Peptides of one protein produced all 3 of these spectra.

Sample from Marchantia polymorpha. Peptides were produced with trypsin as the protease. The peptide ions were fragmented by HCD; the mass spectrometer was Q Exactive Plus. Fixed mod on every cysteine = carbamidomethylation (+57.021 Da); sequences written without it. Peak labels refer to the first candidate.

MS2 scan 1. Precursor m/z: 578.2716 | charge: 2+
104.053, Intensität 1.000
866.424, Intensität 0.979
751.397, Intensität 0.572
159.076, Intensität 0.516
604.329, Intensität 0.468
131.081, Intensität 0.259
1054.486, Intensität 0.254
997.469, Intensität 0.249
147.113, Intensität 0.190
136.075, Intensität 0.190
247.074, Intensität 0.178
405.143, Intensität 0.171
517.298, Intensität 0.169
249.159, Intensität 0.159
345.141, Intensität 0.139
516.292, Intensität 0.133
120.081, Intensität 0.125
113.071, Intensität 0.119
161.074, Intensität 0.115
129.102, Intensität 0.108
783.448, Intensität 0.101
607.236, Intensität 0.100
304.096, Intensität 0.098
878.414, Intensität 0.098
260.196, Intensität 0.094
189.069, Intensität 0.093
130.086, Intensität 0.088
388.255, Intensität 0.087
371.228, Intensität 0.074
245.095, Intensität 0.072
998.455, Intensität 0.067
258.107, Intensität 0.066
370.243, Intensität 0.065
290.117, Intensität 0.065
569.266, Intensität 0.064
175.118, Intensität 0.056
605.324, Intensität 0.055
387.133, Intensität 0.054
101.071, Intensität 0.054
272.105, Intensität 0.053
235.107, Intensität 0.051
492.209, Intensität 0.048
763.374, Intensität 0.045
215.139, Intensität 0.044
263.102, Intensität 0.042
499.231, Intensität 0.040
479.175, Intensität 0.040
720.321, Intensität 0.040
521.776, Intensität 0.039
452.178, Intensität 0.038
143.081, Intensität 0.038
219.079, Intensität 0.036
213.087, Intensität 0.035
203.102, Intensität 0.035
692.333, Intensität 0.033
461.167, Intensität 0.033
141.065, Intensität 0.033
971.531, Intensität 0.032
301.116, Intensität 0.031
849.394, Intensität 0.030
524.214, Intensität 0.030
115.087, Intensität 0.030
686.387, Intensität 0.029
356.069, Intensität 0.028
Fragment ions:
mz,ion
104.053,Imm-M
866.424,y7
751.397,y6
159.076,b2
604.329,y5
131.081,a2
1054.486,y9
997.469,y8
147.113,y1
247.074,internal-MD
405.143,b4
517.298,y4
345.141,internal-SEQ
120.081,Imm-F
161.074,internal-GM-CO
129.102,y1-H2O
304.096,internal-GMD
260.196,y2
189.069,internal-GM
130.086,y1-NH3
388.255,y3
371.228,y3-NH3
258.107,internal-EQ
370.243,y3-H2O
290.117,b3
569.266,prec-H2O²⁺
387.133,b4-H2O
101.071,Imm-Q
272.105,b3-H2O
235.107,internal-FS
492.209,internal-FSEQ
263.102,internal-DF
499.231,y8²⁺
479.175,internal-DFSE
219.079,internal-MD-CO
141.065,b2-H2O
849.394,y7-NH3
Rank 1: TGMDFSEQIK
Chance of being right: 99%

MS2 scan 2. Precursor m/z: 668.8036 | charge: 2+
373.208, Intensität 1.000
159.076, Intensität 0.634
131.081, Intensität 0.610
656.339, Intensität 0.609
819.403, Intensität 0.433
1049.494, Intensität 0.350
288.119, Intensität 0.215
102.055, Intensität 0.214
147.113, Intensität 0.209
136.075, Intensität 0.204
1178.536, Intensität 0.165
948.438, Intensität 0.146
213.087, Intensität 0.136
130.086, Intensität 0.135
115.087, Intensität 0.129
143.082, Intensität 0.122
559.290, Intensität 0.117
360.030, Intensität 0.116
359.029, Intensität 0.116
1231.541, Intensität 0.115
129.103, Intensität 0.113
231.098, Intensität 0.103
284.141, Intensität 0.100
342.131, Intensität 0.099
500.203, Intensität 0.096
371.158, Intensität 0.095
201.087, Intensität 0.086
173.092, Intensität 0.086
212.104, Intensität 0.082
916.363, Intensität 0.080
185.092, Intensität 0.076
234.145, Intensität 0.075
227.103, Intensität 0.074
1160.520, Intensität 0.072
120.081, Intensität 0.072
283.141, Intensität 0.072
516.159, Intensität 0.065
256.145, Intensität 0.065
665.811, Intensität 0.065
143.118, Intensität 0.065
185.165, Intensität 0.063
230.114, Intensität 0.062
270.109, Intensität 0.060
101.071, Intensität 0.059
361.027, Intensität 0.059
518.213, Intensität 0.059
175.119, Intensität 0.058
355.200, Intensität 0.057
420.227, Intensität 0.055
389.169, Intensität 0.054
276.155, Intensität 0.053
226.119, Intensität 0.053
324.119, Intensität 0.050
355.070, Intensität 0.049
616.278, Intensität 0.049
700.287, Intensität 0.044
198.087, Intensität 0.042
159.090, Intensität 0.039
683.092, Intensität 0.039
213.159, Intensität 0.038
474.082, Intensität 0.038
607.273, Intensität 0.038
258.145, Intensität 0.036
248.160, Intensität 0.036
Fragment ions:
mz,ion
373.208,y3
159.076,b2
131.081,a2
656.339,y5
819.403,y6
1049.494,y8
288.119,b3
102.055,Imm-E
147.113,y1
136.075,Imm-Y
1178.536,y9
948.438,y7
213.087,internal-ET-H2O
130.086,y1-NH3
559.290,y4
129.103,y1-H2O
231.098,internal-ET
284.141,internal-PW
500.203,b5-H2O
371.158,b4-H2O
201.087,internal-AE
173.092,internal-AE-CO
227.103,internal-PE
1160.520,y9-H2O
256.145,internal-PW-CO
270.109,b3-H2O
518.213,b5
355.200,y3-H2O
389.169,b4
276.155,y2
159.090,Imm-W
258.145,y2-H2O
Rank 1: SAETEYPWPEK
Chance of being right: 99%

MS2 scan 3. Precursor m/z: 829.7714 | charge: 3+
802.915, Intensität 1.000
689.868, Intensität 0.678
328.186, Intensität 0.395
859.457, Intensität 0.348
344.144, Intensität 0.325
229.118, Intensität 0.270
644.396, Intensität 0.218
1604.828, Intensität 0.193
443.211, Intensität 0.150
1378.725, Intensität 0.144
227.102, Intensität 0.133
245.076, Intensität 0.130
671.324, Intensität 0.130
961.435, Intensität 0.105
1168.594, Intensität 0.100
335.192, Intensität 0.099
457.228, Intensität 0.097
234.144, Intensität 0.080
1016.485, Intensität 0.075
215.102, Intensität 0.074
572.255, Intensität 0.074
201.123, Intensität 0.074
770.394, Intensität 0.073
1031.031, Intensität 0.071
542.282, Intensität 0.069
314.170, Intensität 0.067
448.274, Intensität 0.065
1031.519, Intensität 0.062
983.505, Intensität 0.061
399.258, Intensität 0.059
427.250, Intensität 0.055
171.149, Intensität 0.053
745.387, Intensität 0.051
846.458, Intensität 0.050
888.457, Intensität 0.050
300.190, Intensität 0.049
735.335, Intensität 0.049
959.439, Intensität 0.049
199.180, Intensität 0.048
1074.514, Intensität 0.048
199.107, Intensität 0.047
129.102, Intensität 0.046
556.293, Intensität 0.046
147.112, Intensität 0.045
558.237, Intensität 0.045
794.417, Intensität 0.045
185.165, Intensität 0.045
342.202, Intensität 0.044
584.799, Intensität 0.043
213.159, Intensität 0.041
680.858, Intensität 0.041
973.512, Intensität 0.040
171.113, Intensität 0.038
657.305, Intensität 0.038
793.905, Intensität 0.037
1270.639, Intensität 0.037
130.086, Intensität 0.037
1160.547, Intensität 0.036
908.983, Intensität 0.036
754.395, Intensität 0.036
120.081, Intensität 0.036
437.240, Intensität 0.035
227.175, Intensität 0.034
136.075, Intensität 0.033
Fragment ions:
mz,ion
802.915,y16²⁺
689.868,y14²⁺
328.186,b3
859.457,y17²⁺
344.144,internal-VDE
229.118,b2
644.396,y6
1604.828,y16
443.211,internal-VVDE
1378.725,y14
227.102,internal-PE
245.076,internal-DE
671.324,b6
1168.594,y12
335.192,y3
457.228,internal-DEVI
234.144,y2
215.102,internal-DV
201.123,a2
770.394,b7
1031.031,y20²⁺
542.282,b5
314.170,internal-DVV
448.274,y4
983.505,y9
399.258,a4
427.250,b4
745.387,y15-H2O²⁺
846.458,y8
300.190,a3
199.107,internal-PE-CO
129.102,y1-H2O
556.293,y11²⁺
147.112,y1
185.165,internal-VI-CO
342.202,internal-EVI
584.799,y12²⁺
213.159,internal-VI
680.858,y14-H2O²⁺
973.512,y19²⁺
171.113,internal-LG
793.905,y16-H2O²⁺
130.086,y1-NH3
908.983,y18²⁺
754.395,y15²⁺
437.240,internal-IPEP
Rank 1: LDVVDEVIPEPLGGAHSDPVLTSK
Chance of being right: 99%

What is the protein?
acetyl-CoA carboxytransferase (AXG93_223s1210, A0A176W7B8).

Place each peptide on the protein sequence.
SAETEYPWPEK (179-189), TGMDFSEQIK (240-249), LDVVDEVIPEPLGGAHSDPVLTSK (469-492).

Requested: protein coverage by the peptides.
8% of the protein: 45 of 587 residues.